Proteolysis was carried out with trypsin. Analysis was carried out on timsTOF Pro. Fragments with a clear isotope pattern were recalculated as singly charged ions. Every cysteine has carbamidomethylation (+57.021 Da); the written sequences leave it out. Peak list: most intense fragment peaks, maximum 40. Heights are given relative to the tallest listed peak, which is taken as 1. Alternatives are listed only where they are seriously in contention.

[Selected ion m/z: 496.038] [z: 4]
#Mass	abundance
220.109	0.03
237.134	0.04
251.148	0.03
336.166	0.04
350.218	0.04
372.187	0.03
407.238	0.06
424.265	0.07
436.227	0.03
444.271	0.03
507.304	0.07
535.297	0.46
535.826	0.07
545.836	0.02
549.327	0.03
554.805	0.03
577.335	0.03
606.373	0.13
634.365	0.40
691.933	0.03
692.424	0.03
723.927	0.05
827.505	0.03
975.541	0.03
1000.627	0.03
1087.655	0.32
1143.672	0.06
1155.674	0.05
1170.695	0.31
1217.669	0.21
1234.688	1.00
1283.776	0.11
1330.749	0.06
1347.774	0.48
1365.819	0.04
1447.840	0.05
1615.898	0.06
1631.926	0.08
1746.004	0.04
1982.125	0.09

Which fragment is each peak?
237.134: b2, 251.148: int(HI), 350.218: b3, 372.187: y3-NH3, 407.238: b4, 436.227: int(HIGQ), 444.271: y7^2+, 507.304: a5, 535.297: b5, 606.373: a6, 634.365: b6, 723.927: y12^2+, 1000.627: y8, 1087.655: y9, 1170.695: y10-CH4SO, 1217.669: y10-NH3, 1234.688: y10, 1283.776: y11-CH4SO, 1330.749: y11-NH3, 1347.774: y11, 1631.926: y14

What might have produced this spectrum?
VHIGQVIM(+15.99)SIRTKLQNK (confidence 0.99)

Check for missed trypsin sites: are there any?
The missed-cleavage count is 2, with no cut after R11 and K13.

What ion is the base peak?
The ion y10 accounts for m/z 1234.688: the last 10 residues (MSIRTKLQNK), charge 1+.

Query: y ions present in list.
y7, y8, y9, y10, y11, y12 and y14.

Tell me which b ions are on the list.
b2, b3, b4, b5 and b6.